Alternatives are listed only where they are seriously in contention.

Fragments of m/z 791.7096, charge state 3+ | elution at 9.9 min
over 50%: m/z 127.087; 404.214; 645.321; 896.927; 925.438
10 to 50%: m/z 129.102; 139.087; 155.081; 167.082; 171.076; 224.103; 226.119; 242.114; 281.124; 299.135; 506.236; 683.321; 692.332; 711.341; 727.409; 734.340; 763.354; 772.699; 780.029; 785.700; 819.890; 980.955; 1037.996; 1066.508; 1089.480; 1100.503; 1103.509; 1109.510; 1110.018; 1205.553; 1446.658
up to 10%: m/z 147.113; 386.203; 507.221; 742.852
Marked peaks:
147.113 → y1 +K
404.214 → y4 +P(ox)GS
645.321 → y7 +P(ox)GA
1089.480 → y12
742.852 → y16++
819.890 → y18++ +GP
896.927 → y20++ +PG
925.438 → y21++ +G
1037.996 → y23++ +PQ
1066.508 → y24++ +G
711.341 → y24+++
1110.018 → y25++ +S
772.699 → y26+++ +P
155.081 → b2 +GP
242.114 → b3 +S
299.135 → b4 +G
129.102 → y1-H2O
386.203 → y4-H2O
734.340 → y16-NH3++
980.955 → y22-NH3++
224.103 → b3-H2O
281.124 → b4-H2O
506.236 → b6-H2O
507.221 → b6-NH3
763.354 → b18-NH3++
127.087 → a2
785.700 → precursor-H2O+++
171.076 → int. P(ox)G
226.119 → int. PQ
Top hit: GPSGPQGPGGPP(ox)GPKGNSGEP(ox)GAP(ox)GSK
Certainty: speculative, 35%
Other contenders: anything else, fair, 65%
Observed mass: 2372.107 Da

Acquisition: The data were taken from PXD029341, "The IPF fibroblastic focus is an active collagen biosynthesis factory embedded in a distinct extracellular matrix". Species: Homo sapiens. Sample conditions: material: lung tissue, laser capture microdissected; clinical group: idiopathic pulmonary fibrosis. Proteolysis: trypsin. Instrument: Q Exactive HF, HCD.